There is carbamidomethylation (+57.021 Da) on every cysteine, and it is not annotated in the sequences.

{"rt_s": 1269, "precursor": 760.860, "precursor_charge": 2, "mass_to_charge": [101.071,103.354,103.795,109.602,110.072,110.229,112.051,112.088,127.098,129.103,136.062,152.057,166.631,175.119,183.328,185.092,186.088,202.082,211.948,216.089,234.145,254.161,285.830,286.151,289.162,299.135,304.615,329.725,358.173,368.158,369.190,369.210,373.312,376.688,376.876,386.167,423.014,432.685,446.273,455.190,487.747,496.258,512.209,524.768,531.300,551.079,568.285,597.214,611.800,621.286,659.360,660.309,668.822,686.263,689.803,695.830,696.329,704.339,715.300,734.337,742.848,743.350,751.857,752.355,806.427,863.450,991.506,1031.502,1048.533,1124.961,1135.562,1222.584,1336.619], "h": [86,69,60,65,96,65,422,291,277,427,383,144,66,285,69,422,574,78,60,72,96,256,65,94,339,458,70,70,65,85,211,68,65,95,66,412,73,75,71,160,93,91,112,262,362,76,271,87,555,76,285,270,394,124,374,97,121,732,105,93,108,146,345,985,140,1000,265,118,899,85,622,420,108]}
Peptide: (ac)-AANSSGQGFQNKNR
How sure: 90%
Modified residues: acetylation on the N-terminus
Molecular formula: C61H97N23O23
Monoisotopic mass: 1519.7128 Da
Intensity explained: 71%
Taxon: Homo sapiens
Measured neutral mass: 1519.705 Da
Residues whose order the peaks leave open: N11-K12
Ion assignments: 101.071 (imm Q), 112.088 (imm R-NH3), 175.119 (y1), 185.092 (b2), 186.088 (int. AN), 202.082 (int. NS), 289.162 (y2), 299.135 (b3), 358.173 (a4), 368.158 (b4-H2O), 386.167 (b4), 455.190 (b5-H2O), 487.747 (y8-NH3²⁺), 496.258 (y8²⁺), 512.209 (b6-H2O), 524.768 (y9²⁺), 531.300 (y4), 568.285 (y10²⁺), 611.800 (y11²⁺), 659.360 (y5), 660.309 (y12-NH3²⁺), 668.822 (y12²⁺), 695.830 (y13-NH3²⁺), 696.329 (y13-NH3²⁺ M+1), 704.339 (y13²⁺), 715.300 (b8), 751.857 (precursor-H2O²⁺), 752.355 (precursor-NH3²⁺), 806.427 (y6), 863.450 (y7), 991.506 (y8), 1031.502 (y9-NH3), 1048.533 (y9), 1135.562 (y10), 1222.584 (y11)

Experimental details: The origin of the sample is Homo sapiens. Digested with trypsin. Peptide fragmentation: HCD.